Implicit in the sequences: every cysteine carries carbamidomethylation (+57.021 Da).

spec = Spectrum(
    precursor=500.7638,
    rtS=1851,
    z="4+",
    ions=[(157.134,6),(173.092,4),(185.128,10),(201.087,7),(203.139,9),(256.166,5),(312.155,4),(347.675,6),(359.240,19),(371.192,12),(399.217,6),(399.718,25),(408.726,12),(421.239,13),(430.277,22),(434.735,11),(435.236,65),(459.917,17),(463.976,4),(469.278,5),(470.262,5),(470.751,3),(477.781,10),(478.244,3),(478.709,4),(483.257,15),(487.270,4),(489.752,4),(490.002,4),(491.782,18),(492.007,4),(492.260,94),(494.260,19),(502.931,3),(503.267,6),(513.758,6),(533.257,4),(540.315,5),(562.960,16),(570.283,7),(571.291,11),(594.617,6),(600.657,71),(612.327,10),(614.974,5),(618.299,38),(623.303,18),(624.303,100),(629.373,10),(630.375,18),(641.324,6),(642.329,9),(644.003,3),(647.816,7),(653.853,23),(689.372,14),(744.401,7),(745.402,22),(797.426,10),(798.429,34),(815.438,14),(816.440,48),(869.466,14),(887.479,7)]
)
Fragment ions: y4 (494.260); y5 +E (623.303); y5++ (312.155); y6++ +A (347.675); b13++ (653.853); b14++ +A (689.372); b14+++ (459.917); b15+++ +E (502.931); b18+++ +AKE (612.327)
Possible sequences:
* VLPKPIKGGDGDEAEAKEF	weak
Neutral mass: 1999.026 Da

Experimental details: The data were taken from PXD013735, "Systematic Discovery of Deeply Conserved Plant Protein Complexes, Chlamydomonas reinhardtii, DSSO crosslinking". Material from Chlamydomonas reinhardtii was analysed. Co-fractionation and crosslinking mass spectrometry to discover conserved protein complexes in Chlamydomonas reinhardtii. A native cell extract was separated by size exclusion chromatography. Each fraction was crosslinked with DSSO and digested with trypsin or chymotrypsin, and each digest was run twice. Recorded for this sample: run type: fraction series; strain: UTEX 90; material: whole-cell native extract; treatment: DSSO crosslinking (0.5 mM, 1 hour); extract: size exclusion chromatography fraction of native extract; fraction: SEC fraction 16. The digest was prepared with chymotrypsin. Run on Orbitrap Fusion Lumos, fragmented with CID.